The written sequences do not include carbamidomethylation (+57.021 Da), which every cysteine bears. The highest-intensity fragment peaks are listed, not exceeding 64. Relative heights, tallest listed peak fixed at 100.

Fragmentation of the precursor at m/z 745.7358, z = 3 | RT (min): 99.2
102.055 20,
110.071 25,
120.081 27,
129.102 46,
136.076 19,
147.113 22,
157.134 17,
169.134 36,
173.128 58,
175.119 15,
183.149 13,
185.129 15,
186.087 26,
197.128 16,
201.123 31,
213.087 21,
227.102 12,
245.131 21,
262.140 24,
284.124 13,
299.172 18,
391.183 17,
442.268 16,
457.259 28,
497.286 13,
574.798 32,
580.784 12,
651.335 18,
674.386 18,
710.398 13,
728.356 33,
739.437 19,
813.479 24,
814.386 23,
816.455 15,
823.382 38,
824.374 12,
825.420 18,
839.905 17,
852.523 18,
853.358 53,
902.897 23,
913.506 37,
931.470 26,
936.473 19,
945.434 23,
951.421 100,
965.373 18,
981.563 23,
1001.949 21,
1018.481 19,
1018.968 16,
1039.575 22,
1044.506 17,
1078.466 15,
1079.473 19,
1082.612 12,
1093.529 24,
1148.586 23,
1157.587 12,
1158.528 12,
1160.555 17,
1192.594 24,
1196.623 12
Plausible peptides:
- KLEITDLPEPDAPAAGEVTLR, 0.90
Modifications: none
Molecular formula: C98H163N25O34
Cleavages seen: 6 of 20
Neutral mass: 2234.186 Da
Order taken from the database: K1-L7, P8-E9, P10-A12, G16-L20
Ion assignments: 102.055 is Imm-E, 175.119 is y1, 457.259 is y9²⁺, 674.386 is y6, 813.479 is b7, 816.455 is y8, 913.506 is y9, 1039.575 is b9, 1196.623 is y12
Probably mixed in: IAKEPISLETPVGDEEDSHLGDFIEDK (4+, m/z 746.62): 147.113 is y1, 185.129 is b2, 262.140 is y2, 391.183 is y3, 442.268 is b4, 651.335 is y5, 739.437 is b7, 823.382 is y7, 852.523 is b8, 981.563 is b9, 1082.612 is b10, 1160.555 is y10

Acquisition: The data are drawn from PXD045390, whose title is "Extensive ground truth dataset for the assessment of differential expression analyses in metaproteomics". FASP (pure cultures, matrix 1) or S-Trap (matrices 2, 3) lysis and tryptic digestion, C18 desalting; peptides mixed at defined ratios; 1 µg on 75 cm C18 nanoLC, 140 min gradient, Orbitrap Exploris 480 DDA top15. The peptides result from digestion with trypsin. Instrument: Orbitrap Exploris 480 (fragmentation by HCD).